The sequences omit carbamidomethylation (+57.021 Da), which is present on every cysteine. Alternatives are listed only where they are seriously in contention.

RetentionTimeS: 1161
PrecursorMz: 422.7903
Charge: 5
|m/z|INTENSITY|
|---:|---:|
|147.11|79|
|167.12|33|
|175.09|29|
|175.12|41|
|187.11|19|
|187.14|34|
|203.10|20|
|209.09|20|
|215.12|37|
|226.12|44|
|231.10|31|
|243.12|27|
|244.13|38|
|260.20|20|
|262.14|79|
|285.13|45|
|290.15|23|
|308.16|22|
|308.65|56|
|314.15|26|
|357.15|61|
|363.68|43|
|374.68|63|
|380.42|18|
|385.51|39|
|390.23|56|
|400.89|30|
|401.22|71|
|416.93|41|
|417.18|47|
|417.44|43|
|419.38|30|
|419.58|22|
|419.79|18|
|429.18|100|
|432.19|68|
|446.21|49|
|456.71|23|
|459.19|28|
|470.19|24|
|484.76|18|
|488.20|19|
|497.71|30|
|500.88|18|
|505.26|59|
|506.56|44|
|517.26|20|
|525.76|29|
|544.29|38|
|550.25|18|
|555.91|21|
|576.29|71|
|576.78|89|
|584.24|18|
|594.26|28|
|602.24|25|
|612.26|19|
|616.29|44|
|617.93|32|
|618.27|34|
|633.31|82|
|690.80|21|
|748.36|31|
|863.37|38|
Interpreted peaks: y1 at 147.11, y2 at 262.14, y3 at 390.23, y4 at 505.26, y5 at 633.31, y6 at 748.36, y6^2 at 374.68, y7 at 863.37, y7^2 at 432.19, y8^2 at 497.71, y11^2 at 690.80, y12^3 at 506.56, b4 at 446.21, y2-18 at 244.13, y3-17^2 at 187.11, y5-17 at 616.29, y5-18^2 at 308.16, y5-17^2 at 308.65, b2-17 at 243.12, b3-17 at 314.15, b4-17 at 429.18, b6-17^2 at 357.15, b9-17^2 at 550.25, p-17^5 at 419.38, internal FH at 285.13, p-17^5+i at 419.58, p-17^5+2i at 419.79
ID: KMADFHKEEMDDQDKDK - 99%
Modifications: none
Chemical formula: C87H136N24O33S2
Bond coverage: 11 of 16
Measured neutral mass: 2108.915 Da
Stretches of unproven order: K1-D4, K7-E9

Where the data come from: The sample was taken from Homo sapiens. The sample: strain: SNU175. Digestion was done with trypsin. Fragmentation used: HCD.